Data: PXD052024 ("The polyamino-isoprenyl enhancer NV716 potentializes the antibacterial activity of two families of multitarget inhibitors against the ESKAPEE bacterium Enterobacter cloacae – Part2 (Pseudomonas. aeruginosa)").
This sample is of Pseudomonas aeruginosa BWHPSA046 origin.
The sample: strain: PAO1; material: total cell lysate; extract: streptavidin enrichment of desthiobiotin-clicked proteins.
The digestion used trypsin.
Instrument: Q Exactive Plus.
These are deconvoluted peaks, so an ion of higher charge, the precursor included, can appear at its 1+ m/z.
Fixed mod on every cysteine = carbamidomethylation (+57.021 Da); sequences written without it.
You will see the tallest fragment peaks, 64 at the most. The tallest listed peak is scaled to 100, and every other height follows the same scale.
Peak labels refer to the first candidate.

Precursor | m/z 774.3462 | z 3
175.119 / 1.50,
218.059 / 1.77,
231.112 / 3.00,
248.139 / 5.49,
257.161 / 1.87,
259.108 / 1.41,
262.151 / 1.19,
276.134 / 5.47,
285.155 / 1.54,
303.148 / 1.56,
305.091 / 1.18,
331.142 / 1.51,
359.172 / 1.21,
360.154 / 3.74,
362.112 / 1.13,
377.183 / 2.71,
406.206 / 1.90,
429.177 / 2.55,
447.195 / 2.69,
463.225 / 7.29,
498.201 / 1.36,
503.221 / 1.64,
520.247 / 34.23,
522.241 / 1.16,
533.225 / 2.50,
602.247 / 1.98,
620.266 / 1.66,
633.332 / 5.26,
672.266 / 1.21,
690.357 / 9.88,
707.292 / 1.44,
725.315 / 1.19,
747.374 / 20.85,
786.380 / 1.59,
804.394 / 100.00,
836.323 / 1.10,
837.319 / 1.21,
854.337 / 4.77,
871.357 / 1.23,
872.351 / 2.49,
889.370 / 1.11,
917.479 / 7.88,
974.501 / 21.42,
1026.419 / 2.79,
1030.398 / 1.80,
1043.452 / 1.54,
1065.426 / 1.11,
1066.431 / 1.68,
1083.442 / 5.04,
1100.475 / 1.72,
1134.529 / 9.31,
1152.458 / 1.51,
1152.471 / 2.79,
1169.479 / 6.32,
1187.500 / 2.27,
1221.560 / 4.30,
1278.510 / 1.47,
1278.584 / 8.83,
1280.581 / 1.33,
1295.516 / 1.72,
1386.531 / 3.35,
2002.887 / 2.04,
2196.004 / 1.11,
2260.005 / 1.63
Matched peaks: no assignments
Peptide call: not identified
Neutral mass: 2320.017 Da